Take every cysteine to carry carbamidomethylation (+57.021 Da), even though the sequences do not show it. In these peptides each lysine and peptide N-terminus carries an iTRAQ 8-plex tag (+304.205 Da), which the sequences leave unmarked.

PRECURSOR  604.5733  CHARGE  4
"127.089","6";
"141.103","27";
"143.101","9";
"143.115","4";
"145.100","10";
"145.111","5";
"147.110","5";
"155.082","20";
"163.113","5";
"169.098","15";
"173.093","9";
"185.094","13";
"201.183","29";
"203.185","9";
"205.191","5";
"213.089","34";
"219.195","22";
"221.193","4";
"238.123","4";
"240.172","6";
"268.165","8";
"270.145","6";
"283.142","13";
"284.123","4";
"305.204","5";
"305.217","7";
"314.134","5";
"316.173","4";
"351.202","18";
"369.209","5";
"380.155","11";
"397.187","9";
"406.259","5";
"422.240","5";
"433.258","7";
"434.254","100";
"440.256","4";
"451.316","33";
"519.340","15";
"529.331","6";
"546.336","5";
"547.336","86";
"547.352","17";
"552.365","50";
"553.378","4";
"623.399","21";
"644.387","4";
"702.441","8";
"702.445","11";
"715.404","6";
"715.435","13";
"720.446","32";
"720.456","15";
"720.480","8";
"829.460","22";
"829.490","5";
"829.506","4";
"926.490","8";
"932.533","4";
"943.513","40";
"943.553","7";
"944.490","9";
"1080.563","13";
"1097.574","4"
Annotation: 451.316 -> y1, 552.365 -> y2, 623.399 -> y3, 720.456 -> y4, 932.533 -> y6, 434.254 -> b1, 547.336 -> b2, 644.387 -> b3, 715.435 -> b4, 829.460 -> b5, 943.513 -> b6, 1097.574 -> b8, 702.445 -> y4-H2O, 529.331 -> b2-H2O, 926.490 -> b6-NH3, 1080.563 -> b8-NH3, 406.259 -> a1, 519.340 -> a2, 141.103 -> PA-CO internal, 155.082 -> PG internal, 169.098 -> PA internal, 173.093 -> TA internal, 268.165 -> PGL internal, 270.145 -> ATP internal, 284.123 -> DPA internal, 314.134 -> TPD internal, 369.209 -> PGLT internal
Proposed peptides: {"ELPANNPGLTATPDPATK": 0.99}
Modified residues: only the fixed ones; Monoisotopic mass: 2414.3267 Da; Error: -25.9 ppm; Explained intensity: 60%; Bonds covered: 12 of 17; Measured neutral mass: 2414.264 Da; Order not fixed by the main ion series: P7-G8, L9-T12, P13-D14

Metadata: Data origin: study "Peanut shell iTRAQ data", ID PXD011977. Taxon: Arachis hypogaea. Sample conditions: run type: fraction series; material: shell; extract: high-pH reversed-phase peptide fraction; itraq channels: mixed treatment conditions. Proteins were digested with trypsin. Tandem mass spectra were obtained on TripleTOF 5600.